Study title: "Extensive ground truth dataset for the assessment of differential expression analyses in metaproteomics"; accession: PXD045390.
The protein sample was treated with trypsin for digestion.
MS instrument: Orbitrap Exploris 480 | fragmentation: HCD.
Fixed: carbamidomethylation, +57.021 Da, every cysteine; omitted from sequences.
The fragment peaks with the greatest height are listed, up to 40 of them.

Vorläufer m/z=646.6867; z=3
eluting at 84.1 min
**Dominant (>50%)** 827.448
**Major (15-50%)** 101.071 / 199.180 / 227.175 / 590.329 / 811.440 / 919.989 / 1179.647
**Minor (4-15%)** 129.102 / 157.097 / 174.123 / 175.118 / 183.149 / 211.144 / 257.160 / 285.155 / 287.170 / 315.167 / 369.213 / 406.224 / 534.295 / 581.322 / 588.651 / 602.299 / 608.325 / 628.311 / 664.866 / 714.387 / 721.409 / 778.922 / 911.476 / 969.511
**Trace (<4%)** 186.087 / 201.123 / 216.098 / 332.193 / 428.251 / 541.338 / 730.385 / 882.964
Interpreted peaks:
175.118	y1
730.385	y6
608.325	y10²⁺
664.866	y11²⁺
721.409	y12²⁺
778.922	y13²⁺
827.448	y14²⁺
919.989	y16²⁺
157.097	b2
285.155	b3
882.964	y15-NH3²⁺
911.476	y16-NH3²⁺
129.102	a2
257.160	a3
186.087	internal GQ
199.180	internal LL-CO
227.175	internal LL
101.071	immonium Q
Candidate: VGQPDLLTIRDQALNER
Confidence: 99%
Next best: nothing close
PTMs: none | Calculated monoisotopic mass: 1937.0330 Da | Mass error: +2.7 ppm | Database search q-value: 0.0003